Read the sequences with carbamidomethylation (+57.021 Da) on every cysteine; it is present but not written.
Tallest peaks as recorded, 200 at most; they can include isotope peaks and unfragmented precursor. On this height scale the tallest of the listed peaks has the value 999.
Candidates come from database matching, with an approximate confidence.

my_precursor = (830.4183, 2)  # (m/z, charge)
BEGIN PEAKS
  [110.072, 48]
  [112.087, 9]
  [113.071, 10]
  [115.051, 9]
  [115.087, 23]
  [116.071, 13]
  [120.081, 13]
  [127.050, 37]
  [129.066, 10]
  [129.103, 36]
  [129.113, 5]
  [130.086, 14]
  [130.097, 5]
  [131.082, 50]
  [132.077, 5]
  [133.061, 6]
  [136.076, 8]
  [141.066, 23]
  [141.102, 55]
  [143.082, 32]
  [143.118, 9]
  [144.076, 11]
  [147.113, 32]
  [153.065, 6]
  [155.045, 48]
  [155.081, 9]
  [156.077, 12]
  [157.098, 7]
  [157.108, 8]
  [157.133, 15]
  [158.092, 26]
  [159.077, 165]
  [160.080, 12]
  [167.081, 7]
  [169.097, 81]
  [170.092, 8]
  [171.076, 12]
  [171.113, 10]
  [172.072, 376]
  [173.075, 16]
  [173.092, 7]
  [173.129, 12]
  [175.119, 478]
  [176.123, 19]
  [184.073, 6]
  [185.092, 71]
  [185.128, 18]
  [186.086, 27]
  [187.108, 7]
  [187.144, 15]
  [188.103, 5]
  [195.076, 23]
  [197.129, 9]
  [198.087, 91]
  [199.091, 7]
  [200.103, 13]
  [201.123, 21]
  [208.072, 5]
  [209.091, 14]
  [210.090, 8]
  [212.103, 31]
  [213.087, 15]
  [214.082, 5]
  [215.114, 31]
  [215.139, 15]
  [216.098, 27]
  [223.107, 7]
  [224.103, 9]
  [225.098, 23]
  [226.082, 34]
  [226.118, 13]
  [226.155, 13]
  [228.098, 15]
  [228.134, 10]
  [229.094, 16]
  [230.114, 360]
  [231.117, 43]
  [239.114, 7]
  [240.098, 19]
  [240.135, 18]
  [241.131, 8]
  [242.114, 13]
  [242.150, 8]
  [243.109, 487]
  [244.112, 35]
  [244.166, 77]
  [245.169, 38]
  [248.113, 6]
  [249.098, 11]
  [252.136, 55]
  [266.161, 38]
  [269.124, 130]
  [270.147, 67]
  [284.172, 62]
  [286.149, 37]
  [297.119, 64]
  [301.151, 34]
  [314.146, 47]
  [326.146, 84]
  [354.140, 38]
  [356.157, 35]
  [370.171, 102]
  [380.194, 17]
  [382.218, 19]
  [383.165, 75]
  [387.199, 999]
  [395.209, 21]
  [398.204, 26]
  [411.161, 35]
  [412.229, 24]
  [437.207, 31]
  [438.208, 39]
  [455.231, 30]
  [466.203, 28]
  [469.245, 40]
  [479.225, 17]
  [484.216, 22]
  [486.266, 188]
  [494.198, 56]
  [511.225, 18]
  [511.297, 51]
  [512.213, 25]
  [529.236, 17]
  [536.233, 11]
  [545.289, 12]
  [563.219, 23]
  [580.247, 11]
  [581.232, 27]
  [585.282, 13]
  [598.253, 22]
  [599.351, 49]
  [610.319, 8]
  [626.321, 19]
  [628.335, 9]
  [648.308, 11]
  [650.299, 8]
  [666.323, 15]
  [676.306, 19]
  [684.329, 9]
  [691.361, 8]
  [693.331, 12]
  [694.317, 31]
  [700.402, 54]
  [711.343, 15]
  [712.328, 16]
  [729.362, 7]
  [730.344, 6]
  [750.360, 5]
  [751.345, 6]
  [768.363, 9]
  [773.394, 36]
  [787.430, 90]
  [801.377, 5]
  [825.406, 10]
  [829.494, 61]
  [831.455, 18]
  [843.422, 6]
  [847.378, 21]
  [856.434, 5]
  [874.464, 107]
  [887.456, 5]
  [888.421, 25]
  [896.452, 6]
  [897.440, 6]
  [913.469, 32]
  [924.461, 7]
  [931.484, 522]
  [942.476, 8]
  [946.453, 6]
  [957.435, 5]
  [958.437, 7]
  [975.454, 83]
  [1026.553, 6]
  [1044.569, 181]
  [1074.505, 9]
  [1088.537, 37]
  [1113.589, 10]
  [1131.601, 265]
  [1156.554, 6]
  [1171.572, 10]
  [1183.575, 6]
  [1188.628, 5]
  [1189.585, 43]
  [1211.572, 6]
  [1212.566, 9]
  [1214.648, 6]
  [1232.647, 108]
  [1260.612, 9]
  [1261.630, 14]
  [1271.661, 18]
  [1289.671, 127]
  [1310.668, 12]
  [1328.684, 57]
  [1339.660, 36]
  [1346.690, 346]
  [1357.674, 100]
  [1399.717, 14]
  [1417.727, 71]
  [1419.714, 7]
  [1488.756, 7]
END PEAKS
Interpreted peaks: y1 +R at 175.12; y3 +PD at 387.20; y4 +V at 486.27; y5 +L at 599.35; y6 +T at 700.40; y7 +S at 787.43; y8 +S at 874.46; y9 +G at 931.48; y10 +L at 1044.57; y11 +S at 1131.60; y12 +T at 1232.65; y13 +G at 1289.67; y14 +G at 1346.69; y15 +A at 1417.73; y16 +A at 1488.76; b2 +GN at 172.07; b3 +A at 243.11; b4 +A at 314.15; b7 +GGT at 529.24; y1-H2O at 157.11; y1-NH3 at 158.09; y3-NH3 at 370.17; y4-NH3 at 469.25; y9-H2O at 913.47; y10-H2O at 1026.55; y11-H2O at 1113.59; y12-H2O at 1214.65; y13-H2O at 1271.66; y14-H2O at 1328.68; y15-H2O at 1399.72; b2-NH3 at 155.05; b3-H2O at 225.10; b3-NH3 at 226.08; b4-NH3 at 297.12; b5-NH3 at 354.14; b6-NH3 at 411.16; b7-H2O at 511.23; b7-NH3 at 512.21; b8-H2O at 598.25; b9-H2O at 711.34; b9-NH3 at 712.33; b10-H2O at 768.36; b14-H2O at 1156.55; a2 at 144.08; a3 at 215.11; a4 at 286.15; internal GG at 115.05; internal AA-CO at 115.09; internal AG at 129.07; internal GT-CO at 131.08; internal GT-H2O at 141.07; internal AA at 143.08; internal LG-CO at 143.12; internal GT at 159.08; internal LG at 171.11; internal SL-CO at 173.13; internal PD-CO at 185.09; internal NA at 186.09; internal TL-CO at 187.14; internal VP at 197.13; internal GGT-H2O at 198.09; internal AAG at 200.10; internal SL at 201.12; internal PD at 213.09; internal TL at 215.14; internal GGT at 216.10; imm. R-NH3 at 112.09; imm. R at 129.11; internal GT iso1 at 160.08; b2 iso1 at 173.08; y1 iso1 at 176.12; internal GGT-H2O iso1 at 199.09; b3 iso1 at 244.11
Assignment: GNAAGGTSLGSSTLVPDR (98%)
PTMs: none
Mass error: -0.2 ppm
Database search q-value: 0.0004
Precursor neutral mass: 1658.822 Da

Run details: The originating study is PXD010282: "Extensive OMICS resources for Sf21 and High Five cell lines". Species in the dataset: Spodoptera frugiperda and Trichoplusia ni. Experimental condition: strain: Sf21; material: cells; extract: tryptic peptides, high pH reversed-phase prefractionated; method: MaxQuant Andromeda peak list, HCD FTMS. The protein sample was treated with trypsin for digestion. The software merged each recognised isotope cluster into one peak at charge 1.